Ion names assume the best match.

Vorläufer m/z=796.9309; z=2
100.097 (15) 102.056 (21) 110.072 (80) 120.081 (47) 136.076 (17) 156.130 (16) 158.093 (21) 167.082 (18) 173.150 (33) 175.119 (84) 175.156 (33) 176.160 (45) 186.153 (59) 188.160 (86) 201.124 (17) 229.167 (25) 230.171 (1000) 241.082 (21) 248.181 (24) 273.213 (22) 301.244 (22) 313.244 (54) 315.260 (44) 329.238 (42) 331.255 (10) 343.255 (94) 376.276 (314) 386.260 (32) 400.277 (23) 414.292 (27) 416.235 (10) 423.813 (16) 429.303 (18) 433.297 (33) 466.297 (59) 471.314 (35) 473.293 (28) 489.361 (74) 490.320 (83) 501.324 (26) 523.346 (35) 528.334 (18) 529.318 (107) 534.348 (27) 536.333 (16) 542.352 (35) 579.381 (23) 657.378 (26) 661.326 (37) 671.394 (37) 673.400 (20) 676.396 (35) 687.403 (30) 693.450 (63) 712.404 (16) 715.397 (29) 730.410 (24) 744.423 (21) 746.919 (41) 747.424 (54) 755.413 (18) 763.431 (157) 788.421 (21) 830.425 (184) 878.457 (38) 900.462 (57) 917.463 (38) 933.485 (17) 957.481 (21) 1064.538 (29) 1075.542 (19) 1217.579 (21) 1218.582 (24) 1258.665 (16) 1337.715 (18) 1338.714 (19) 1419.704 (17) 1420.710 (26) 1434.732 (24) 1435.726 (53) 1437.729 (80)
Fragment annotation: 230.171 intact tag, 376.276 y1, 830.425 b4, 763.431 y4, 529.318 b2, 490.320 y2, 917.463 b5, 878.457 y5, 676.396 y3, 687.403 a3, 1064.538 y6, 715.397 b3, 473.293 y2-NH3, 501.324 a2, 1218.582 b7 M+1, 273.213 a1, 788.421 parent-NH3++, 1217.579 b7
Ranking:
  [+229.1629]-AK[+100.0160]WDSWNK[+229.1629]: highly likely
Mods: a TMT 6/10/11-plex tag on the N-terminus, succinylation on K2 and a TMT 6/10/11-plex tag on K8
Formula: C68[13C]8H111N15[15N]2O20
Mass error: +4.5 ppm
Intensity explained: 51%
Bond coverage: 6 of 7
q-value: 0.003
Stretches of unproven order: A1-K2

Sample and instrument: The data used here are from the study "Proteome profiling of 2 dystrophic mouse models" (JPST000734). Taxon: Mus musculus. Conditions of this sample: strain: C57BL/6 background; material: tibialis anterior muscle; health: mixed: healthy and Duchenne muscular dystrophy models; time: 16 weeks of age; multiplexed genotypes: wild type, mdx, mdx52 (3 mice each); fraction: IEF fraction 40. The proteins were cleaved with trypsin. Measured on Q Exactive (HCD).